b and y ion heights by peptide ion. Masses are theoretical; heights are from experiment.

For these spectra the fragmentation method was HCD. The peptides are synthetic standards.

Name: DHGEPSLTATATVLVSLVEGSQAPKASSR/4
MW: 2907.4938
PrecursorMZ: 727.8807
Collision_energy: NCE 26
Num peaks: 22
175.119 76 y1
419.190 74 b8++
439.157 97 b4
494.762 240 y10++
505.233 141 b10++
559.283 234 y11++
591.275 233 b12++
608.818 411 y12++
640.810 107 b13++
665.360 342 y13++
697.352 286 b14++
708.876 999 y14++
736.326 85 b7
746.886 132 b15++
758.410 837 y15++
790.402 96 b16++
814.952 877 y16++
844.464 78 y8
864.486 172 y17++
908.411 94 b9
915.010 369 y18++
950.529 134 y19++

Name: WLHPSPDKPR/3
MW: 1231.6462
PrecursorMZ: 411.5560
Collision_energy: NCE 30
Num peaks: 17
136.589 9 y2++
175.119 242 y1
200.637 44 y3++
272.172 999 y2
300.171 12 b2
306.677 398 y5++
311.161 15 b5++
350.193 92 y6++
398.719 305 y7++
400.267 547 y3
437.230 221 b3
467.249 308 y8++
515.294 285 y4
523.791 22 y9++
612.346 547 y5
699.378 197 y6
796.431 901 y7

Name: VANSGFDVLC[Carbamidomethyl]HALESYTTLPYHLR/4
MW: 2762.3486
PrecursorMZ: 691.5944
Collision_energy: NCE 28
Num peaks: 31
171.113 320 b2
175.119 39 y1
285.156 79 b3
288.203 19 y2
343.193 260 y5++
372.188 56 b4
399.735 43 y6++
425.262 27 y3
500.782 34 y8++
582.314 47 y9++
588.325 44 y4
625.830 30 y10++
636.296 47 b12++
658.668 24 y16+++
685.378 999 y5
690.351 36 y11++
692.838 537 b13++
730.033 63 y18+++
779.056 48 y19+++
782.412 31 y13++
798.063 168 y20+++
800.875 34 b15++
827.074 66 y21+++
850.941 31 y14++
865.088 221 y22+++
888.767 66 y23+++
899.510 133 y7
930.957 36 y15++
987.499 49 y16++
1000.557 100 y8
1094.546 57 y18++

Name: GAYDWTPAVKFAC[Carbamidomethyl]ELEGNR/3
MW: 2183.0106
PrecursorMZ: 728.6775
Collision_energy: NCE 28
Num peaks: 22
129.066 40 b2
175.119 29 y1
292.129 46 b3
346.183 53 y3
407.156 76 b4
475.226 61 y4
588.310 55 y5
593.235 55 b5
612.296 92 y10++
661.830 69 y11++
694.283 47 b6
697.348 54 y12++
717.353 61 y6
745.875 999 y13++
796.398 424 y14++
877.383 54 y7
889.438 235 y15++
946.952 306 y16++
948.420 83 y8
1028.483 88 y17++
1095.489 100 y9
1223.584 57 y10

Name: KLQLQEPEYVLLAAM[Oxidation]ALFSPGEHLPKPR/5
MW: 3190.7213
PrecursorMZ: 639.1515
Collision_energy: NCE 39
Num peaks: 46
175.119 84 y1
242.186 38 b2
249.163 24 y4++
272.172 184 y2
306.197 15 b5++
344.198 38 y9+++
370.245 127 b3
370.719 13 b6++
374.235 69 y6++
400.267 43 y3
438.756 41 y7++
467.267 97 y8++
483.329 147 b4
483.766 19 b8++
497.319 999 y4
515.793 973 y9++
556.296 21 y15+++
559.309 476 y10++
565.298 57 b9++
610.404 252 y5
611.388 181 b5
614.832 88 b10++
632.844 283 y11++
671.374 54 b11++
688.387 13 y19+++
689.385 115 y12++
724.904 138 y13++
727.916 17 b12++
740.430 284 b6
747.462 179 y6
763.435 10 b13++
798.422 35 y14++
833.940 36 y15++
837.483 45 b7
869.459 32 y16++
876.505 36 y7
933.526 92 y8
966.525 240 b8
1030.579 310 y9
1117.611 166 y10
1129.589 115 b9
1228.657 66 b10
1264.680 136 y11
1341.741 30 b11
1377.764 30 y12
1448.801 27 y13

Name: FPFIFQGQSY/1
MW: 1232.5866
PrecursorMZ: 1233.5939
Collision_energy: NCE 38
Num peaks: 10
182.081 36 y1
245.128 999 b2
269.113 42 y2
392.197 442 b3
505.281 185 b4
582.252 3 y5
652.349 17 b5
729.320 4 y6
780.408 7 b6
837.429 3 b7

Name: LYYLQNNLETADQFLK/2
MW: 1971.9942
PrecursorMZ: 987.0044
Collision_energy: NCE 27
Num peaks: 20
147.113 142 y1
260.197 190 y2
277.155 999 b2
407.265 145 y3
440.218 772 b3
535.324 225 y4
553.302 99 b4
650.351 215 y5
681.361 99 b5
721.388 184 y6
767.399 118 y13++
822.436 477 y7
848.931 186 y14++
951.478 578 y8
1064.562 399 y9
1178.605 336 y10
1292.648 760 y11
1420.707 532 y12
1533.791 223 y13
1696.854 158 y14

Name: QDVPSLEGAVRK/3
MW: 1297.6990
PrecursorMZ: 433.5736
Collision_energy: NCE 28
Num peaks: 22
147.113 37 y1
237.163 9 y4++
244.093 48 b2
265.674 72 y5++
303.214 17 y2
330.195 48 y6++
343.161 78 b3
386.737 42 y7++
402.282 39 y3
430.253 93 y8++
473.319 38 y4
478.780 999 y9++
527.246 42 b5
528.314 74 y10++
530.341 362 y5
576.804 6 b11++
585.828 28 y11++
640.330 24 b6
659.383 229 y6
772.468 72 y7
859.500 69 y8
956.552 20 y9

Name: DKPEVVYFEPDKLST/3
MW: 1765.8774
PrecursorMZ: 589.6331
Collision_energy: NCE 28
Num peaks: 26
120.066 152 y1
207.098 76 y2
244.129 89 b2
320.182 11 y3
330.682 474 y6++
334.684 34 b6++
341.182 180 b3
416.216 63 b7++
448.277 48 y4
468.737 17 y8++
470.225 42 b4
489.750 21 b8++
550.269 18 y9++
563.304 55 y5
569.293 174 b5
660.356 999 y6
668.361 518 b6
762.385 13 y13++
780.901 41 b13++
789.399 134 y7
824.417 47 b14++
831.425 537 b7
936.467 115 y8
978.493 230 b8
1099.531 39 y9
1107.536 104 b9